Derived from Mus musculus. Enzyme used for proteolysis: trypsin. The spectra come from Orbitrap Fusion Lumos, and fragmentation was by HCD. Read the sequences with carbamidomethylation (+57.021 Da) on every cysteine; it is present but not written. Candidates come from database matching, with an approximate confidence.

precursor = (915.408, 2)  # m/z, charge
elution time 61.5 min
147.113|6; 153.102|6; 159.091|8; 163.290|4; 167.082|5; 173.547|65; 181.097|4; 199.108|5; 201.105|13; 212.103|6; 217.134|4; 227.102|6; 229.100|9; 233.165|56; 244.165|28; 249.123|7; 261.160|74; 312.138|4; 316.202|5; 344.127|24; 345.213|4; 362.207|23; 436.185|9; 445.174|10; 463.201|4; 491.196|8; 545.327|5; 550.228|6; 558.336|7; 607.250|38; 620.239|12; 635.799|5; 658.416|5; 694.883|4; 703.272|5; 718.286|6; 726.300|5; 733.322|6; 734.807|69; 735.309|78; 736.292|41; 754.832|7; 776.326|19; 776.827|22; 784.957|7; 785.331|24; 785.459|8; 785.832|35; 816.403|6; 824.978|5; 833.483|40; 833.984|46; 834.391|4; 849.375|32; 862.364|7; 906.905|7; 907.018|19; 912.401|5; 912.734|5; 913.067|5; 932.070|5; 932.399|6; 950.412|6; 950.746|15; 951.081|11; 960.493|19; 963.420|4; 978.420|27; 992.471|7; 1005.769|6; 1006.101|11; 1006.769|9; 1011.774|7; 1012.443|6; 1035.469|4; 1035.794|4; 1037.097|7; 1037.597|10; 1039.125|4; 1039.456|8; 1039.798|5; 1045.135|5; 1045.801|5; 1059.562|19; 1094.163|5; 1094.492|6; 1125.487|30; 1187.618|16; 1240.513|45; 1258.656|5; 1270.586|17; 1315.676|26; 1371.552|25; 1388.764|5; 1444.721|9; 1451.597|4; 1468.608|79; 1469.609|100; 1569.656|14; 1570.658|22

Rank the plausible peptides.
LFTPMDFEIEGNCEK (confidence 0.99)

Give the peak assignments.
1469.609 [y12 isotope] | 1468.608 [y12] | 735.309 [y12++ isotope] | 261.160 [b2] | 734.807 [y12++] | 233.165 [a2] | 1240.513 [y10] | 736.292 [y6] | 607.250 [y5] | 785.832 [y13++ isotope] | 849.375 [y7] | 1125.487 [y9] | 978.420 [y8] | 1371.552 [y11] | 344.127 [internal-PMD] | 785.331 [y13++] | 362.207 [b3] | 1570.658 [y13 isotope] | 776.827 [y13-H2O++ isotope] | 776.326 [y13-H2O++] | 1569.656 [y13] | 201.105 [internal-PM-CO] | 620.239 [internal-PMDFE] | 445.174 [internal-TPMD] | 229.100 [internal-PM] | 436.185 [y3] | 491.196 [internal-PMDF] | 249.123 [internal-FT] | 733.322 [internal-PMDFEI] | 550.228 [y4] | 147.113 [y1] | 718.286 [y6-H2O] | 199.108 [internal-TP] | 726.300 [y12-NH3++] | 963.420 [b8-H2O] | 834.391 [b7-H2O] | 181.097 [internal-TP-H2O]